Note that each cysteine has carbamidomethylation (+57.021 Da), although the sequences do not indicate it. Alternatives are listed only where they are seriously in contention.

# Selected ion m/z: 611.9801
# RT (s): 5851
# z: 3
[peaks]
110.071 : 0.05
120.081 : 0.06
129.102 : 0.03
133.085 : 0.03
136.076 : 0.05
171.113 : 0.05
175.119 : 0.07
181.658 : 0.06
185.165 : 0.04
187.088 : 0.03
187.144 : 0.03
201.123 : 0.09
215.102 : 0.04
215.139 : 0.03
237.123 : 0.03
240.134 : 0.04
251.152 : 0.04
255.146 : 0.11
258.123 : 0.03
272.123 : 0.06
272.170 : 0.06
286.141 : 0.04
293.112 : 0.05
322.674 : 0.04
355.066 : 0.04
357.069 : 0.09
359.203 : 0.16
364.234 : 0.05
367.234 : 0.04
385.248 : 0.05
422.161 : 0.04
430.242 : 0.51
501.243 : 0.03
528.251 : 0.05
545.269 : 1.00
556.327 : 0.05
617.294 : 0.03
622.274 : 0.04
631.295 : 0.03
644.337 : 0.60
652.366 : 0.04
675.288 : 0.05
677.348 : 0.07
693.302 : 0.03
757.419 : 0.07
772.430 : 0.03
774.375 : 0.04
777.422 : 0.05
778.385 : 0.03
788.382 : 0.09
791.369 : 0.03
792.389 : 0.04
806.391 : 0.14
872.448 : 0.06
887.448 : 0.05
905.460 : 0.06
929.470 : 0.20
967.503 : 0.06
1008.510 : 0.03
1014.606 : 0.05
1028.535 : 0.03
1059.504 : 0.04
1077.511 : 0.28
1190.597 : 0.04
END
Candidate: LGLTYEEVGDIVDASPR
How sure: firm
Chemical formula: C80H128N20O29
Monoisotopic mass: 1832.9156 Da
Backbone bonds with an ion: 13 of 16
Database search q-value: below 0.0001
From protein: Mycobacterial cidal antitoxin MbcA (mbcA, P9WLP7)
Neutral mass: 1832.918 Da
Interpreted peaks: 175.12 = y1, 272.17 = y2, 359.20 = y3, 430.24 = y4, 545.27 = y5, 644.34 = y6, 322.67 = y6++, 757.42 = y7, 872.45 = y8, 929.47 = y9, 1028.54 = y10, 171.11 = b2, 385.25 = b4, 677.35 = b6, 806.39 = b7, 905.46 = b8, 1077.51 = b10, 1190.60 = b11, 255.15 = y2-NH3, 367.23 = b4-H2O, 788.38 = b7-H2O, 887.45 = b8-H2O, 1059.50 = b10-H2O, 187.14 = internal-LT-CO, 215.10 = internal-VD, 215.14 = internal-LT, 272.12 = internal-VGD, 286.14 = internal-EVG, 293.11 = internal-YE, 136.08 = Y immonium

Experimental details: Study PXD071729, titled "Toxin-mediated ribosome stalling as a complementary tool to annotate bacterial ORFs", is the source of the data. The origin of the sample is Mycobacterium tuberculosis H37Rv. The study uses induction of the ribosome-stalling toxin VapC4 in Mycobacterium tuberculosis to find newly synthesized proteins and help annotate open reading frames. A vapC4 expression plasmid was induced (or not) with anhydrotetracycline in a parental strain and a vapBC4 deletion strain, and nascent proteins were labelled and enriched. The protein sample was treated with trypsin for digestion. Mass spectrometer: Orbitrap Eclipse.